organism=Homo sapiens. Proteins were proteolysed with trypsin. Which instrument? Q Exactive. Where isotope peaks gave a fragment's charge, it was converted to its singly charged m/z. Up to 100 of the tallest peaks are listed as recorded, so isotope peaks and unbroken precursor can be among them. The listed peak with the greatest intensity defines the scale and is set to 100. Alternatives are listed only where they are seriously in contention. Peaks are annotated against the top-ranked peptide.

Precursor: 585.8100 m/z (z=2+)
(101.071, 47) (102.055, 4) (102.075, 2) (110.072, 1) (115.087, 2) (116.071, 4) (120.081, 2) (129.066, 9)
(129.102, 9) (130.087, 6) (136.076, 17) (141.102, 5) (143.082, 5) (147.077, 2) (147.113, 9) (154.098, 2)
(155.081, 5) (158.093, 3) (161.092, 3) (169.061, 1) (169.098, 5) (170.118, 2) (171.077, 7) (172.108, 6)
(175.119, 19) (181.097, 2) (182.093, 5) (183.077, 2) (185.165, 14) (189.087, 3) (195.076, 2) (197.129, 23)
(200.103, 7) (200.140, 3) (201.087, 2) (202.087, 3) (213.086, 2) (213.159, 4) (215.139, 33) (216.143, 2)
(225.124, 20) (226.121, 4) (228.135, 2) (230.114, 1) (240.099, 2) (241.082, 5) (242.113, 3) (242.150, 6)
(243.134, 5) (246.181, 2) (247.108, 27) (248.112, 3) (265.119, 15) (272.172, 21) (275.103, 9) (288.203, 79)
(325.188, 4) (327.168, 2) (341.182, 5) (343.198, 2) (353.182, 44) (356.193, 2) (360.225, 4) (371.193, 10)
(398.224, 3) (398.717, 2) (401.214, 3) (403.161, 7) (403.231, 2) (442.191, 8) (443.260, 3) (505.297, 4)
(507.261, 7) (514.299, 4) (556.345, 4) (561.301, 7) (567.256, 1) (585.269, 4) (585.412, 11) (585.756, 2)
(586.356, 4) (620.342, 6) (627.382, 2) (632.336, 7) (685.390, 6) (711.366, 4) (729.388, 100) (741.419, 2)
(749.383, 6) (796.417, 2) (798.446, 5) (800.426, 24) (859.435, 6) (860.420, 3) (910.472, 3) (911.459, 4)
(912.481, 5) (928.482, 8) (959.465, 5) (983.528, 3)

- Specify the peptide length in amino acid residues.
  The peptide is 11 residues long.

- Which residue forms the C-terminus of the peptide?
  R, arginine.

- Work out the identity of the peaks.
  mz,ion
175.119,y1 +R
288.203,y2 +I
403.231,y3 +D
561.301,y5 +SA
632.336,y6 +A
729.388,y7 +P
800.426,y8 +A
928.482,y9 +Q
243.134,b2 +EI
371.193,b3 +Q
158.093,y1-17
356.193,y7-18(2+)
910.472,y9-18
911.459,y9-17
225.124,b2-18
353.182,b3-18
102.055,a1
215.139,a2
343.198,a3
141.102,AP-28 internal
169.098,AP internal
172.108,QA-28 internal
200.103,QA internal
230.114,ASA internal
242.150,IQ internal
327.168,APAS internal
442.191,PASAD internal
101.071,Q immonium
102.075,Q immonium iso1
216.143,a2 iso1

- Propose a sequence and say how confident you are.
  EIQAPASADIR (0.99)

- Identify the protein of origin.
  U3 small nucleolar RNA-interacting protein 2 (RRP9, O43818), residues 130 to 140.

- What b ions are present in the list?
  b2 and b3.

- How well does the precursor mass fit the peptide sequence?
  Using the theoretical m/z of 585.8093, one obtains an error of +1.2 ppm.